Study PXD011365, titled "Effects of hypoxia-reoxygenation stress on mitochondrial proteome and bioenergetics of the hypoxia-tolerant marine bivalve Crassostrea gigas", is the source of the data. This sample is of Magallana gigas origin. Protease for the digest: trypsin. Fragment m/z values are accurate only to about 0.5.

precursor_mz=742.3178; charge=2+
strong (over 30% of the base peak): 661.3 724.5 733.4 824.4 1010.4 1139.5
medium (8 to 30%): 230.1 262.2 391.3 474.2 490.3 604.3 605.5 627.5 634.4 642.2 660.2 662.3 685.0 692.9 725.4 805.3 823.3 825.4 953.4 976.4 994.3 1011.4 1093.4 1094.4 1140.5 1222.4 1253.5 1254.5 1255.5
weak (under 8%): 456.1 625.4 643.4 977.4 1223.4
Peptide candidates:
#1 DTGAEGEYGNVESR (confidence 99%)
Chemical formula: C59H90N18O27 | Calculated mass: 1482.6223 Da | Explained intensity: 82% | Order taken from the database: G3-A4, S13-R14
Labelled peaks: 262.2 y2, 391.3 y3, 456.1 b5-H2O, 474.2 b5, 490.3 y4, 604.3 y5, 625.4 y12-H2O^2+, 634.4 y12^2+, 642.2 b7-H2O, 660.2 b7, 661.3 y6, 662.3 y6 isotope, 685.0 y13^2+, 733.4 p-H2O^2+, 805.3 b8-H2O, 823.3 b8, 824.4 y7, 825.4 y7 isotope, 953.4 y8, 976.4 b10-H2O, 994.3 b10, 1010.4 y9, 1011.4 y9 isotope, 1093.4 b11, 1094.4 b11 isotope, 1139.5 y10, 1140.5 y10 isotope, 1222.4 b12, 1223.4 b12 isotope